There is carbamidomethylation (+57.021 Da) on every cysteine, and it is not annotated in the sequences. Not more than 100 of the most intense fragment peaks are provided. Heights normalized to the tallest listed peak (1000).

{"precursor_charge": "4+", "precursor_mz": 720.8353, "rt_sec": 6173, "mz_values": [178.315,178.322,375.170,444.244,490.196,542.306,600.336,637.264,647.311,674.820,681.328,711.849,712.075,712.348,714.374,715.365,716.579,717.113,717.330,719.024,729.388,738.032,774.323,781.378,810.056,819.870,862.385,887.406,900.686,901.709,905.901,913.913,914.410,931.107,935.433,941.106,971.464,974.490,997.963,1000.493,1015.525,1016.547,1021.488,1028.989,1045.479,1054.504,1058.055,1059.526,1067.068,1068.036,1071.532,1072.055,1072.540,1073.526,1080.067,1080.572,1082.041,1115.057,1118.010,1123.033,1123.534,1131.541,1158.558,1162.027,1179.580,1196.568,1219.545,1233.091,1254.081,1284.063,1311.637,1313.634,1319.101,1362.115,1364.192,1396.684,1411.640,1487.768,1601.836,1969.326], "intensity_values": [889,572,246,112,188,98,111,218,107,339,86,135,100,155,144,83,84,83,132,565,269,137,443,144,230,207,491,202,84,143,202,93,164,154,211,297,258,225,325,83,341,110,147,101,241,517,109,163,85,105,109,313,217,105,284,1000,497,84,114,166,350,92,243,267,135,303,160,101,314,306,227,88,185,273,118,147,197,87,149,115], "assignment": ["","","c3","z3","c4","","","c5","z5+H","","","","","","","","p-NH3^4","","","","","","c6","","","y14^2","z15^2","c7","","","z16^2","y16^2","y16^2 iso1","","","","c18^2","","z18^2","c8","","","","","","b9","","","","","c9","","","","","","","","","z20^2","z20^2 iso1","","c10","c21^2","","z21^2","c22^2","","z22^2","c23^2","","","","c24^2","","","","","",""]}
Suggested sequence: MPEDFHILASTPSCPIAGM[+15.9949]FSDERR
Assignment confidence: near certain, 99%
Also possible: n/a
Mods: oxidation on M19
Share of listed intensity explained: 37%
Bonds covered: 14 of 24
Order taken from the database: M1-E3, P12-G18, M19-S21

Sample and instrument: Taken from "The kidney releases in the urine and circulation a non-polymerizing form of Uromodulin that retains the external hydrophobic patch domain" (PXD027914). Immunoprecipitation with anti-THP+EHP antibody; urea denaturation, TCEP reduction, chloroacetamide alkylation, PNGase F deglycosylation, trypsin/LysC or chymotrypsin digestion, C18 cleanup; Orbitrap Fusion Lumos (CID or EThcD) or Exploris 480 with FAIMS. Conditions of this sample: organism: Homo sapiens; method: Orbitrap Fusion Lumos, trypsin digest, EThcD. Cleavage enzyme: trypsin. These are EThcD spectra.